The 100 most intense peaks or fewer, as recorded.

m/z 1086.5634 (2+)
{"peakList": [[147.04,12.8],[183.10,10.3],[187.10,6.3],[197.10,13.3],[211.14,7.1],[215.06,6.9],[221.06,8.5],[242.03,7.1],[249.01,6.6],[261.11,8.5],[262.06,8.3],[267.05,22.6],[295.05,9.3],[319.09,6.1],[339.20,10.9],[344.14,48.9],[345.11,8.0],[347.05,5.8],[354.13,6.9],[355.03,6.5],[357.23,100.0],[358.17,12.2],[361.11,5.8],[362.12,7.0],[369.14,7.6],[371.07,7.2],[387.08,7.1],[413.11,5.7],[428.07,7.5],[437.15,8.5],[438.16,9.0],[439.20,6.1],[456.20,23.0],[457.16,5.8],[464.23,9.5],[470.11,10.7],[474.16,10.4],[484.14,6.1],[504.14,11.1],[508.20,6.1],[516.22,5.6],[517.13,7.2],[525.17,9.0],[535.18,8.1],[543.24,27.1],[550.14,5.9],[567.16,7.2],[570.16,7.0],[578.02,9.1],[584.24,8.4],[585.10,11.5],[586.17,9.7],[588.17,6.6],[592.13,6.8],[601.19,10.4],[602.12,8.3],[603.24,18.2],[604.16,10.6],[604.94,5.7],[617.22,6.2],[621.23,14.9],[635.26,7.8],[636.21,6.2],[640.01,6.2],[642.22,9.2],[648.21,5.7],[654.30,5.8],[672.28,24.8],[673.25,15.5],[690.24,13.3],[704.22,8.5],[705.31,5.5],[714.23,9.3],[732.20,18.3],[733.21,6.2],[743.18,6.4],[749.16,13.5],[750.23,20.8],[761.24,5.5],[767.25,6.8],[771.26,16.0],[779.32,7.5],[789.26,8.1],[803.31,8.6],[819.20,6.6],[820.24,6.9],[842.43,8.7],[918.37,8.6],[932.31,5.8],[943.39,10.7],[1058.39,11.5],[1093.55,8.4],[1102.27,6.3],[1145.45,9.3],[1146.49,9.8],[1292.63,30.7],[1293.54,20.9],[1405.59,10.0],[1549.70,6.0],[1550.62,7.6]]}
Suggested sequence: LTFFNGSIFSDTAVESVPLK
Estimated probability: 0.99
Other possibilities: -
Modified residues: none | Chemical formula: C101H154N22O31 | Explained intensity: 45% | Bonds covered: 15 of 19 | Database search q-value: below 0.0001 | Protein: Peptidase-like (Tery_1891, Q114C7) | Protein positions: 72-91 | Organism: Trichodesmium erythraeum | Precursor neutral mass: 2171.112 Da | Residues whose order the peaks leave open: L1-T2, F4-N5, G6-S7, P18-L19
Peak labels:
147.04	y1
187.10	a2
197.10	b2-H2O
215.06	b2
242.03	y2-H2O
339.20	y3-H2O
344.14	b3-H2O
357.23	y3
358.17	y3 M+1
362.12	b3
438.16	y4-H2O
456.20	y4
457.16	y4 M+1
525.17	y5-H2O
543.24	y5
654.30	y6-H2O
672.28	y6
749.16	b7-H2O
750.23	b7-NH3
767.25	b7
771.26	y7
842.43	y8
943.39	y9
1058.39	y10
1145.45	y11
1292.63	y12
1293.54	y12 M+1
1405.59	y13
1549.70	y15

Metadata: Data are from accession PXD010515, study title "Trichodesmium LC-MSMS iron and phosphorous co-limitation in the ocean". The sample was prepared from Trichodesmium erythraeum IMS101. The sample: strain: IMS101. Protease used: trypsin. Source instrument: Orbitrap Fusion. Fragment masses are of low resolution, good to about 0.5 m/z.